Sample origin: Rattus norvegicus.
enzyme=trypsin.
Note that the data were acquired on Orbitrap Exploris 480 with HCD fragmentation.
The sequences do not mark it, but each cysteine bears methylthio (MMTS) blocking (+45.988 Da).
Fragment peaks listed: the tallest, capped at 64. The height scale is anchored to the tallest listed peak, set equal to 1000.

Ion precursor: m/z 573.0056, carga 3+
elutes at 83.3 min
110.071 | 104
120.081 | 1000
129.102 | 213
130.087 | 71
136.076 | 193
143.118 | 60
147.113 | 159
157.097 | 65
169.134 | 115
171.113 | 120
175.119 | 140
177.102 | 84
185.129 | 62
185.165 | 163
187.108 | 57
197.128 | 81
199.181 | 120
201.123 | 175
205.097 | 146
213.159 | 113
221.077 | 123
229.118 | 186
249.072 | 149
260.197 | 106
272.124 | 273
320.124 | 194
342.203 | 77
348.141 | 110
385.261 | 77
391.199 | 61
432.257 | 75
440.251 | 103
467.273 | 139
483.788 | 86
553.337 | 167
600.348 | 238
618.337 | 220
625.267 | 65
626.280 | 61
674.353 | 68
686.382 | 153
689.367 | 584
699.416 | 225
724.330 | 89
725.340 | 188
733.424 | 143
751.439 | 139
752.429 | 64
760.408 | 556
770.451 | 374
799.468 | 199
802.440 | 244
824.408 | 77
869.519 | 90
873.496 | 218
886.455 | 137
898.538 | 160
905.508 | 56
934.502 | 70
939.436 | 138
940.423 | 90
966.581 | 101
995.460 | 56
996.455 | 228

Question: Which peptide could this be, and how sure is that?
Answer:
  TPAAVLPTPVAVSQPIR (confident)

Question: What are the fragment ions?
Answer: 770.45 is y(7)+; 600.35 is y(5)+; 699.42 is y(6)+; 799.47 is y(16)-H2O++; 553.34 is b(6)+; 733.42 is b(8)-H2O+; 175.12 is y(1)+; 751.44 is b(8)+; 171.11 is a(2)+; 440.25 is b(5)+; 966.58 is y(9)+; 869.52 is y(8)+; 483.79 is y(9)++; 385.26 is y(3)+; 752.43 is y(7)-H2O+

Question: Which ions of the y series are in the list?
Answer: y1, y3, y5, y6, y7, y8 and y9.

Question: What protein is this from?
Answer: Afadin (Afdn, O35889), residues 1352 to 1368; the same sequence is also encoded elsewhere (other genes: 1).